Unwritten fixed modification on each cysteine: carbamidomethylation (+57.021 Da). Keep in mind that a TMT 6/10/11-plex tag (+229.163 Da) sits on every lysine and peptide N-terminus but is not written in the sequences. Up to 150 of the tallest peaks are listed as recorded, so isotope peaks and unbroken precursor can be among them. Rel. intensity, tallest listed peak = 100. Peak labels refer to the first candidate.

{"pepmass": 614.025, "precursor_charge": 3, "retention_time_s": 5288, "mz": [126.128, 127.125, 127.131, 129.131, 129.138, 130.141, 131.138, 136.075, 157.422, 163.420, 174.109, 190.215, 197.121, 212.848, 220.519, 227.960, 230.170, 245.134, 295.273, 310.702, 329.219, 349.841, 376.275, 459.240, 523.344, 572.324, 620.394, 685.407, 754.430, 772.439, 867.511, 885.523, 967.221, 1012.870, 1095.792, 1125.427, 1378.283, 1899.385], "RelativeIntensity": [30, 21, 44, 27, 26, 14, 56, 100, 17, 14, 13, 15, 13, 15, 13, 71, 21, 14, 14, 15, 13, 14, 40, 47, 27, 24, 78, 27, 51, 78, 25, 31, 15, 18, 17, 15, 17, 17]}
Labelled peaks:
136.075 Imm-Y
772.439 b5
620.394 y3
131.138 tag reporter
754.430 b5-H2O
459.240 b2
127.131 tag reporter
376.275 y1
885.523 b6
126.128 tag reporter
129.131 tag reporter
685.407 b4
523.344 y2
129.138 tag reporter
867.511 b6-H2O
572.324 b3
127.125 tag reporter
230.170 whole tag
310.702 y3^2
130.141 tag reporter
ID: NDLLSLYATPFK, probability 0.99
Molecular formula: C81[13C]8H140N16[15N]2O23; Monoisotopic mass: 1839.0548 Da; Bonds covered: 8 of 11; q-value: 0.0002; Source protein: Rac GTPase-activating protein 1 (tum, Q9N9Z9); Location: 594-605; Species: Drosophila melanogaster; Observed mass: 1839.053 Da; Residues the ladder does not order: N1-D2, Y7-T9

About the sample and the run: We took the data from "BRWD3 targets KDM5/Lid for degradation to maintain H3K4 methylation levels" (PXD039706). The sample derives from Drosophila melanogaster. Digestion of the proteins employed trypsin. Precursors were fragmented using HCD; instrument: Orbitrap Fusion.